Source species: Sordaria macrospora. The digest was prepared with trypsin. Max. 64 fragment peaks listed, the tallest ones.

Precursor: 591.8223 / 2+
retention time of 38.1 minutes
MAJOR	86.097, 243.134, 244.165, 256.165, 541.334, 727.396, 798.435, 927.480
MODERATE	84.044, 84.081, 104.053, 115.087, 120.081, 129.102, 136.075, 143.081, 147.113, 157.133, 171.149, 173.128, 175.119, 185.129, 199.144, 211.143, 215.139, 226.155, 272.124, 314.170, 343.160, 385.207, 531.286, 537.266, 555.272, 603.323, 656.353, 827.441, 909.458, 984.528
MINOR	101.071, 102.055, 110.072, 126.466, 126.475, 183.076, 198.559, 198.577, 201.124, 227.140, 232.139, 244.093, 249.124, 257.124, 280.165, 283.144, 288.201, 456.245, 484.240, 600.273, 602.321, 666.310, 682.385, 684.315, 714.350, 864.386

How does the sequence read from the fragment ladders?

For the precursor at m/z 591.8223 in charge state 2+, the neutral mass is 1181.630 Da.

Stepping through the y ions from the C-terminus, beginning from water plus a proton (19.018):
y1 147.113: +128.095 = K
y2 244.165: +97.052 = P
y 541.334: +297.169 = an unresolved gap
y 656.353: +115.019 = D
y 727.396: +71.043 = A
y 798.435: +71.039 = A
y 927.480: +129.045 = E
Beyond the last y ion, up to the whole peptide (MH+): 255.16 = possibly R + V (order not shown)

The b series is read from the N-terminus and starts from a proton (1.007):
b2 143.081: +142.074 = maybe A + A
b3 256.165: +113.084 = L/I
b4 385.207: +129.042 = E
b5 456.245: +71.038 = A

Partial sequence: [gap 142.074]LEAAD[gap 297.169]PK. Mass does not tell L from I, so L stands for either.

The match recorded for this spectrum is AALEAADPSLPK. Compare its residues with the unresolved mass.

Gap 142.074 -> AA (142.074)
Gap 297.169 -> PSL (297.169)
Total: 1181.629 Da calculated, 1181.630 Da from the precursor.

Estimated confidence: very high, 99%
Peak labels: y1 147.113; y2 244.165; y5 541.334; y6 656.353; y7 727.396; y8 798.435; y9 927.480; b2 143.081; b3 256.165; b4 385.207; b5 456.245; y1-H2O 129.102; y2-H2O 226.155; y2-NH3 227.140; y9-H2O 909.458; a2 115.087; int(AL-CO) 157.133; int(SL-CO) 173.128; int(AL) 185.129; int(SL) 201.124; int(LP) 211.143; int(LE-CO) 215.139; int(LE) 243.134; int(EAA) 272.124; int(ALE) 314.170; imm E-H2O 84.044; imm K-NH3 84.081; imm L/I 86.097; imm E 102.055